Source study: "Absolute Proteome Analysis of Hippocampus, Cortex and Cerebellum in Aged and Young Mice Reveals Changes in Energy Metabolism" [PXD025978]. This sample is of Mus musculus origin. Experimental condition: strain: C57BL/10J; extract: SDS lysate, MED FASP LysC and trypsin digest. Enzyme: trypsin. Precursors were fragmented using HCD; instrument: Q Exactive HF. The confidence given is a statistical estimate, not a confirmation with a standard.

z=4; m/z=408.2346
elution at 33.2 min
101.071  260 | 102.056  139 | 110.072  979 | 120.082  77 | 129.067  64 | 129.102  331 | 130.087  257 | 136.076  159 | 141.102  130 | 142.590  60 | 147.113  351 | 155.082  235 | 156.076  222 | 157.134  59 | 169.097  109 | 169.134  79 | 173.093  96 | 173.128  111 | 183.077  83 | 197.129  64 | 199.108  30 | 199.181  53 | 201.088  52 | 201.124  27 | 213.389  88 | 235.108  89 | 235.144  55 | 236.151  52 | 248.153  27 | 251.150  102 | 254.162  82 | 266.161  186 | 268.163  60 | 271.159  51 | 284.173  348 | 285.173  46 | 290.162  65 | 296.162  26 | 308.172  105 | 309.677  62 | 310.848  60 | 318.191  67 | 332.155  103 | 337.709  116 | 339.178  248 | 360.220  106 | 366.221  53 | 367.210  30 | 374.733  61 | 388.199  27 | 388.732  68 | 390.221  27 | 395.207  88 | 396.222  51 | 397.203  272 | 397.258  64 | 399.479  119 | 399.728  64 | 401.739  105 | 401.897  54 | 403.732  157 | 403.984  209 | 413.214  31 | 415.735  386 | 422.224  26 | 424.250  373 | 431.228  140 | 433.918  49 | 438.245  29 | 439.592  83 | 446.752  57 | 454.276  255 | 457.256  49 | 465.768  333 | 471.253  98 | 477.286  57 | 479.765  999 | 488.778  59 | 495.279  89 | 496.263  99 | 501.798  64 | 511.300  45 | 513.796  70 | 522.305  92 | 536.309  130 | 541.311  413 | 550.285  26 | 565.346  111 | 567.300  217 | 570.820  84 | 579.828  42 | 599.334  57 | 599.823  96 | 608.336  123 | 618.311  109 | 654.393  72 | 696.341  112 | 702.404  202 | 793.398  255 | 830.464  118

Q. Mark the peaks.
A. 479.765 b8-18(2+) | 110.072 immonium H | 541.311 y5 | 415.735 b7-18(2+) | 147.113 y1 | 284.173 y2 | 129.102 y1-18 | 101.071 immonium Q | 130.087 y1-17 | 454.276 y4 | 403.984 prec-17(4+) | 702.404 b6-18 | 266.161 y2-18 | 403.732 prec-18(4+) | 102.056 a1 | 536.309 b9-18(2+) | 608.336 b11-18(2+) | 830.464 b7-18 | 565.346 b5-18 | 173.128 internal-LS-28 | 308.172 internal-GLH | 251.150 internal-LH | 173.093 a2 | 495.279 b13(3+) | 395.207 internal-SGLH | 439.592 y11(3+) | 183.077 b2-18 | 654.393 y6 | 397.258 y3 | 142.590 y2(2+) | 488.778 b8(2+) | 446.752 y8-18(2+) | 477.286 y12(3+) | 401.897 y10(3+) | 201.088 b2 | 271.159 y5(2+) | 579.828 b10-18(2+) | 201.124 internal-LS | 296.162 b3-18 | 550.285 internal-RHQQ | 422.224 internal-RHQ

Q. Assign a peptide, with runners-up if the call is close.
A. EALIRHQQLSGLHK, 99%

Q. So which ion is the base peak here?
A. m/z 479.765 is identified as b8-18(2+), representing the first 8 residues (EALIRHQQ), charge 2+ after loss of water.

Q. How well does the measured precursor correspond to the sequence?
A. The m/z calculates to 408.2350, so the error is -1.1 ppm.

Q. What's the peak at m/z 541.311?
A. The peak at m/z 541.311 belongs to y5, i.e. the last 5 residues (SGLHK), charge 1+.